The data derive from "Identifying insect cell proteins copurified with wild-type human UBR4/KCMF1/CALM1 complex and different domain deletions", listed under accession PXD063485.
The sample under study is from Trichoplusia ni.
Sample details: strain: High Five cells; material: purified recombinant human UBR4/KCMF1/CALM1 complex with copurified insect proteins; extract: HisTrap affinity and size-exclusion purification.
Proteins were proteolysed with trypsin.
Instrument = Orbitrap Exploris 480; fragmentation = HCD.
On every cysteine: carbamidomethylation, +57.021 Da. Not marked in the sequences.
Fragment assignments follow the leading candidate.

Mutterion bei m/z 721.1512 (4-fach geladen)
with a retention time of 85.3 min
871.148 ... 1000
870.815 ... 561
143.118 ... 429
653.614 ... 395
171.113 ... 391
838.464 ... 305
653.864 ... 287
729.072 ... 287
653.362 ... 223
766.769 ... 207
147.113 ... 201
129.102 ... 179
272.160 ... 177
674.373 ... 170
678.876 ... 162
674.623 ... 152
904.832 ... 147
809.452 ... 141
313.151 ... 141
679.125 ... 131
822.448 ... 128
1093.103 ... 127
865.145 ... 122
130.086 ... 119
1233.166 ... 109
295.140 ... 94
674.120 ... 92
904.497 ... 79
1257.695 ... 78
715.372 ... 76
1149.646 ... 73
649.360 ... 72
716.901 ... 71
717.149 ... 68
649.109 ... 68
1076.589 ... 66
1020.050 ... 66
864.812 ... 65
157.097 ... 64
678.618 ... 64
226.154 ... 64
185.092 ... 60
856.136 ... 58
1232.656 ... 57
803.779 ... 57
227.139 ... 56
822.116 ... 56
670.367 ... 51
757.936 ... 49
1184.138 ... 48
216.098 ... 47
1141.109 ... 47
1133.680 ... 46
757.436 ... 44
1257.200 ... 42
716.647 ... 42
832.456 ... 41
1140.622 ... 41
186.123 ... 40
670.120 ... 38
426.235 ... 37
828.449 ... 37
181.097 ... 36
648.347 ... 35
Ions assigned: y1 +K at 147.113; y10 at 1133.680; y14^2+ at 757.436; y20^2+ at 1093.103; y20^3+ at 729.072; y21^2+ +I at 1149.646; y21^3+ at 766.769; y22^3+ +Q at 809.452; y23^2+ +S at 1257.200; y23^3+ at 838.464; y24^3+ +P at 870.815; y24^4+ at 653.362; y25^3+ +T at 904.497; b2 +GL at 171.113; b3 +T at 272.160; y1-18 at 129.102; y1-17 at 130.086; a2 at 143.118; precursor-18^4+ at 716.647; precursor-17^4+ at 716.901; internal GV at 157.097; internal PS at 185.092; internal GK at 186.123; internal SQ at 216.098; internal PSQ-18 at 295.140; internal PSQ at 313.151; internal PSQI at 426.235; y24^4+ isotope at 653.614; y24^4+ 2nd isotope at 653.864; precursor-17^4+ isotope at 717.149; y14^2+ isotope at 757.936; y24^3+ isotope at 871.148; y25^3+ isotope at 904.832; y23^2+ isotope at 1257.695
Potential peptides:
1. GLTPSQIGVMLRDSHGVAQVRFVTGKK | 0.90
PTMs: none | Chemical formula: C126H213N39O36S | Precursor error: +0.0 ppm | Matched intensity: 73% | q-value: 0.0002 | Organism: Trichoplusia ni | Observed mass: 2880.576 Da | Residues whose order the peaks leave open: G1-L2, G8-D13, S14-V17, A18-K26